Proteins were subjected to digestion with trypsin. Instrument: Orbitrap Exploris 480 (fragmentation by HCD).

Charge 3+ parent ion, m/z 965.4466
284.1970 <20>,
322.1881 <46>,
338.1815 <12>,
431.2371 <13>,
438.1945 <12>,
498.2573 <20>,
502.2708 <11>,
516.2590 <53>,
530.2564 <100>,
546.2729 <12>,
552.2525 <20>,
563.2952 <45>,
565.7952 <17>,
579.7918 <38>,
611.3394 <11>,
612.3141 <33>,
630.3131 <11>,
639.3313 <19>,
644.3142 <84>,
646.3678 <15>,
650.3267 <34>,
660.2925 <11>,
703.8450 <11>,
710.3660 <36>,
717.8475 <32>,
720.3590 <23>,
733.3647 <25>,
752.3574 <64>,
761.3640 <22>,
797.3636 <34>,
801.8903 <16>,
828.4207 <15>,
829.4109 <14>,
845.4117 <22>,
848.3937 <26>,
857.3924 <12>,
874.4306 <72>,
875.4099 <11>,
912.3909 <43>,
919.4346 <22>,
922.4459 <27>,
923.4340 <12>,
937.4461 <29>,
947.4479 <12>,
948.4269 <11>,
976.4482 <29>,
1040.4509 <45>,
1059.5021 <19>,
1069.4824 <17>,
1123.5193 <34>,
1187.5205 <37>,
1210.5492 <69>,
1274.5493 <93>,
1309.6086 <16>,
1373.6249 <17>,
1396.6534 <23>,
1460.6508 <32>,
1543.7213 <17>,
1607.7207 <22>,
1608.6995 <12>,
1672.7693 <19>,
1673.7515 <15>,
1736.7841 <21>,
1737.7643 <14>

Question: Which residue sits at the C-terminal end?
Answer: Residue: arginine (R).

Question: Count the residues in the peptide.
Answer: It contains 25 residues.

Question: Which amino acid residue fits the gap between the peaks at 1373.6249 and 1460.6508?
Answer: The gap amounts to 87.0259; the matching residue is serine (S) at residue mass 87.0320.

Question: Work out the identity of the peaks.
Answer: {"b(10)^2": 530.26, "y(10)": 1274.55, "b(12)^2": 644.31, "y(10)-CH4SO": 1210.55, "b(14)-H2O^2": 752.36, "y(4)": 563.30, "y(8)": 1040.45, "y(7)": 912.39, "b(11)^2": 579.79, "y(9)": 1187.52, "b(7)": 710.37, "y(9)-CH4SO": 1123.52, "y(5)": 650.33, "y(6)": 797.36, "y(12)": 1460.65, "b(13)^2": 717.85, "y(8)-CH4SO": 976.45, "b(9)": 922.45, "y(7)-CH4SO": 848.39, "y(6)-CH4SO": 733.36, "y(12)-CH4SO": 1396.65, "b(16)-H2O^2": 845.41, "b(14)^2": 761.36, "y(13)": 1607.72, "b(3)": 284.20, "b(10)": 1059.50, "y(14)-CH4SO": 1672.77, "b(6)": 639.33, "y(13)-CH4SO": 1543.72, "y(11)": 1373.62, "b(15)-H2O^2": 801.89, "b(7)-CH4SO": 646.37, "b(4)": 431.24, "y(2)": 338.18, "y(4)-NH3": 546.27, "b(5)": 502.27, "a(6)": 611.34}

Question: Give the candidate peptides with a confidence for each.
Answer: AIVM[Oxidation]AHAPDHVEFSVSFQDM[Oxidation]SPQYR
Assignment confidence: 99%

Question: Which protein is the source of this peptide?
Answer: Vitellogenin (VG, Q27309), residues 1332 to 1356; number of other genes with the same peptide: 1.

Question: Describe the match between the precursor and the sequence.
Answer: The deviation from the calculated m/z of 965.4461 is +0.6 ppm.

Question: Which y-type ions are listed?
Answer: y2, y4, y5, y6, y7, y8, y9, y10, y11, y12 and y13.